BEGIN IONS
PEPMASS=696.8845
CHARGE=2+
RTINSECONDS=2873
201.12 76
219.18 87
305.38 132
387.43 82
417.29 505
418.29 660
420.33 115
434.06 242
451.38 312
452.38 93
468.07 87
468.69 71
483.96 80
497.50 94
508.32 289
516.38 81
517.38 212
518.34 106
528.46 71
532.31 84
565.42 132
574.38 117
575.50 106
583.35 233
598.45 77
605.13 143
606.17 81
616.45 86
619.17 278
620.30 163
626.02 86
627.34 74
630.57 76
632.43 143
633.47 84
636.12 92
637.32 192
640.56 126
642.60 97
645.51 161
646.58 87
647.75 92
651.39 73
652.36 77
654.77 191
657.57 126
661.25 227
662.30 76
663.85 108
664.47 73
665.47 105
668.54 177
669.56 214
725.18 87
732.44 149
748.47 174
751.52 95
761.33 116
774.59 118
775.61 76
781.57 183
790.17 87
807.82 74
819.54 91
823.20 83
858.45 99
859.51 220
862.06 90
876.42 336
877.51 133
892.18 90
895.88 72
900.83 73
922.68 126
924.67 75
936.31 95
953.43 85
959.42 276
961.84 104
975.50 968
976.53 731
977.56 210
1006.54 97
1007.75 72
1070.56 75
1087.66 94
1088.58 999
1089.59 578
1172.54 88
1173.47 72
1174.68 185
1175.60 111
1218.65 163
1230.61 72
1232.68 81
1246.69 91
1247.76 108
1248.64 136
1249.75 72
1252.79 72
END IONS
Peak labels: y3 at 417.29; b1 at 418.29; b2 at 517.38; y4 at 532.31; y5 at 619.17; b3-H2O at 627.34; b3 at 645.51; b3 13C at 646.58; y6 at 748.47; b4 at 774.59; b4 13C at 775.61; y7-H2O at 858.45; y7 at 876.42; y7 13C at 877.51; y8 at 975.50; b8 at 1218.65
Putative peptide: [+304.2054]-IVQESDLER
How sure: 99%
PTMs: an iTRAQ 8-plex tag on the N-terminus; Formula: C52[13C]7H101N16[15N]O21; Precursor mass error: -1.3 ppm; Share of listed intensity explained: 26%; Bond coverage: 7 of 8; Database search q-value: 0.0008; Neutral mass: 1391.754 Da; Order taken from the database: L7-E8

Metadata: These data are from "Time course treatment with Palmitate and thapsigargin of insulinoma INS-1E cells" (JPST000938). The sample is from Rattus rattus. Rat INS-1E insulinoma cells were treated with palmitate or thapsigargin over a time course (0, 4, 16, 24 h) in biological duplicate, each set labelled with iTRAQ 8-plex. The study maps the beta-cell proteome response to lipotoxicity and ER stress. Sample details: material: INS-1E insulinoma cells; strain: INS-1E. Digestion enzyme: trypsin. Acquisition details: instrument LTQ Orbitrap Velos, fragmentation CID. Fragments were measured at unit resolution, so match them within 0.5 m/z.